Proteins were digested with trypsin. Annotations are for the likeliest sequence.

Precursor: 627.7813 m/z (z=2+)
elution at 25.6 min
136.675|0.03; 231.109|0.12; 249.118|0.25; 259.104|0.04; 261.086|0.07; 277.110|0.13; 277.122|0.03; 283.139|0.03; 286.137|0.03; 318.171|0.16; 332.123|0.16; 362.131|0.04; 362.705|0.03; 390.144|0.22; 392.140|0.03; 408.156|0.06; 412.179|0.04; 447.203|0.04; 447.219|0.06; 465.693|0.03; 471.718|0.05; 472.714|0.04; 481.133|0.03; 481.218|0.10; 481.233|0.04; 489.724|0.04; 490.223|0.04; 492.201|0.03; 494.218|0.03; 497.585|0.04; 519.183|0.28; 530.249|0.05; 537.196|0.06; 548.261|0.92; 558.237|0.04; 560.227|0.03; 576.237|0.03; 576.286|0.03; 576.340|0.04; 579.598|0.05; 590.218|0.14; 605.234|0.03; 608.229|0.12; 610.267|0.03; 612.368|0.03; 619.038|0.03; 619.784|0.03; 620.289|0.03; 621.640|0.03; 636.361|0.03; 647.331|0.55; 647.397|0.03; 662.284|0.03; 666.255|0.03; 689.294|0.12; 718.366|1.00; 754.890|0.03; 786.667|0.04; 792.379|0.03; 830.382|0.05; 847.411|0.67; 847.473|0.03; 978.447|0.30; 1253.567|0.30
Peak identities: y3 +GNK (318.17), y4 +E (447.22), y5 +T (548.26), y6 +V (647.33), y7 +A (718.37), y8 +E (847.41), y9 +M (978.45), y9++ (489.72), b2 +EF (277.12), b3 +M (408.16), b4 +E (537.20), b5 +A (608.23), y5-H2O (530.25), y8-NH3 (830.38), y9-NH3++ (481.22), b2-H2O (259.10), b3-H2O (390.14), b4-H2O (519.18), b5-H2O (590.22), b6-H2O (689.29), a2 (249.12), int(ME) (261.09), int(MEA) (332.12), y9++ isotope (490.22)
Best candidate: EFMEAVTEGNK
Assignment confidence: 0.99
Not ruled out: none
Modifications: none | Mass error: -9.4 ppm | Share of listed intensity explained: 75% | Bonds covered: 7 of 10 | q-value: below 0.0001 | Residues the ladder does not order: E1-F2, G9-K11